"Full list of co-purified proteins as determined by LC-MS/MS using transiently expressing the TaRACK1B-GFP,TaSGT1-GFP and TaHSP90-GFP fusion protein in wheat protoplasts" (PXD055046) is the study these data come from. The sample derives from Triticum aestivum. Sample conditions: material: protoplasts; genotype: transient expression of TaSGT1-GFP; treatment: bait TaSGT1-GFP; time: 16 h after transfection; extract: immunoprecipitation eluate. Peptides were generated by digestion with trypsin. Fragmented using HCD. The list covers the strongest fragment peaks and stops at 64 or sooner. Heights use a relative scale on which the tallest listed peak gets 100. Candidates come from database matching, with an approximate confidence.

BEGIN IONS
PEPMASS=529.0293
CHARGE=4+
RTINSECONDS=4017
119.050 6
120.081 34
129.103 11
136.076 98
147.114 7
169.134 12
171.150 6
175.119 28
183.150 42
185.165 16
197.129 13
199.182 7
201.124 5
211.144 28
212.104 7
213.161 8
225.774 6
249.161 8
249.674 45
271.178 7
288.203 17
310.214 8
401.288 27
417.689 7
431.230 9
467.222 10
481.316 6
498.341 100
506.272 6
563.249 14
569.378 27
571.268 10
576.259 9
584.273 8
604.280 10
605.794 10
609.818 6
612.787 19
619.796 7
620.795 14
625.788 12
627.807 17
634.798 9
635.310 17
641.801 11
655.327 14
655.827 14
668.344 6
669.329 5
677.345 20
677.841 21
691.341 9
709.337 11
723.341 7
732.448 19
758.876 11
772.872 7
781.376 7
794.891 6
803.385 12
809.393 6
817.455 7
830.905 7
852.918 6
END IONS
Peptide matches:
1. VPIVVTGNDFSTLYAPLIR, carrying a calcium ion in place of two protons (+37.947 Da) at an undetermined site (strong, 90%)
What each peak is: 120.081 is imm(F), 136.076 is imm(Y), 169.134 is a2, 175.119 is y1, 183.150 is internal-PI-CO, 185.165 is internal-IV-CO, 197.129 is b2, 201.124 is internal-VT, 211.144 is internal-PI, 213.161 is internal-IV, 249.674 is y4^2, 271.178 is y2-NH3, 288.203 is y2, 310.214 is b3, 401.288 is y3, 481.316 is y4-NH3, 498.341 is y4, 569.378 is y5, 732.448 is y6, 803.385 is y14^2, 852.918 is y15^2